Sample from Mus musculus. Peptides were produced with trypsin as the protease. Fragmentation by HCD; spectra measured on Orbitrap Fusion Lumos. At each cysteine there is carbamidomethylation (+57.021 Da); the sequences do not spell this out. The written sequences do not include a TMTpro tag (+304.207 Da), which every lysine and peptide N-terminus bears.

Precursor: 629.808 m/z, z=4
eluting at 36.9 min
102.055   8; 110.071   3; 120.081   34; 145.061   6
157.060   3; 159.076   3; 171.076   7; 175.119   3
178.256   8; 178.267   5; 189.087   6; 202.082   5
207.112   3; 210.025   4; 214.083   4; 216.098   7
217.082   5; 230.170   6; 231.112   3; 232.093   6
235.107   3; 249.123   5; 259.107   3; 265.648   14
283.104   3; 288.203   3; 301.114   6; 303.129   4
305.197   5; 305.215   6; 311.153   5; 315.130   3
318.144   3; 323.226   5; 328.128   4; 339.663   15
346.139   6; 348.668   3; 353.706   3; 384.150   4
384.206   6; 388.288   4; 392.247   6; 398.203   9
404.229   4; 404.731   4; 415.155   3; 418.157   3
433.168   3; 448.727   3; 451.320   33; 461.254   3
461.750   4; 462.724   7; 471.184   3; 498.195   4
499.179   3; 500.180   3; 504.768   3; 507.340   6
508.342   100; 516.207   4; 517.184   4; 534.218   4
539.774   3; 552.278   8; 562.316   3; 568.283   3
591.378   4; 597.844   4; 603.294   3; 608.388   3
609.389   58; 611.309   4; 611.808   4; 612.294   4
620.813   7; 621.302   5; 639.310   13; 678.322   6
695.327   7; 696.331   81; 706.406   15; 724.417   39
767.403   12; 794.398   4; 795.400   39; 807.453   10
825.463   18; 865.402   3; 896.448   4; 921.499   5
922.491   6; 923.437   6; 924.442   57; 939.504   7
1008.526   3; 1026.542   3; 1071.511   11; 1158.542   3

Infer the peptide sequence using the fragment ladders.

At charge 4+, a precursor m/z of 629.808 gives a neutral mass of 2515.203 Da.

The y series goes from the C-terminus, and its starting value is water plus a proton (19.018):
y1 451.320: +432.302 = K(+304.21)
y2 508.342: +57.022 = G
y3 609.389: +101.047 = T
y4 724.417: +115.028 = D
y5 825.463: +101.046 = T
y6 939.504: +114.041 = N
y7 1026.542: +87.038 = S
Subtract the last y ion from the whole peptide (MH+): 1489.67 = a gap, not read here

The b ions, taken from the N-terminus, build up from a proton (1.007):
b1 392.247: +391.240 = S with the terminal +304.21
b2 552.278: +160.031 = C(+57.02)
b3 639.310: +87.032 = S
b4 696.331: +57.021 = G
b5 795.400: +99.069 = V
b6 924.442: +129.042 = E
b7 1071.511: +147.069 = F
b8 1158.542: +87.031 = S

Given the precursor mass, the b ion at 1158.542 and the y ion at 1026.542 break bonds that are 332.13 apart: a gap, not read here

Putting the steps together: SCSGVEFS<332.13>SNTDTGK. This is not a full sequence.

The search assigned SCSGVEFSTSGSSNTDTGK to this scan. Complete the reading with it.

TSGS weighs 332.133, for the gap of 332.13.
The peptide's calculated mass is 2515.199 Da.

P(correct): 99%
Fragment matches: {"451.320": "y1", "508.342": "y2", "609.389": "y3", "305.197": "y3++", "724.417": "y4", "825.463": "y5", "939.504": "y6", "1026.542": "y7", "392.247": "b1", "552.278": "b2", "639.310": "b3", "696.331": "b4", "795.400": "b5", "924.442": "b6", "1071.511": "b7", "1158.542": "b8", "591.378": "y3-H2O", "706.406": "y4-H2O", "353.706": "y4-H2O++", "807.453": "y5-H2O", "404.229": "y5-H2O++", "921.499": "y6-H2O", "461.254": "y6-H2O++", "1008.526": "y7-H2O", "504.768": "y7-H2O++", "621.302": "b3-H2O", "678.322": "b4-H2O", "611.309": "a3", "767.403": "a5", "896.448": "a6", "145.061": "internal SG", "159.076": "internal TG", "171.076": "internal ST-H2O", "189.087": "internal ST", "202.082": "internal SN", "207.112": "internal FS-CO", "214.083": "internal SGS-H2O", "216.098": "internal NT", "217.082": "internal TD", "232.093": "internal SGS", "235.107": "internal FS", "303.129": "internal SNT", "346.139": "internal GSSN", "418.157": "internal SNTD", "102.055": "Imm-E", "120.081": "Imm-F", "305.215": "intact tag"}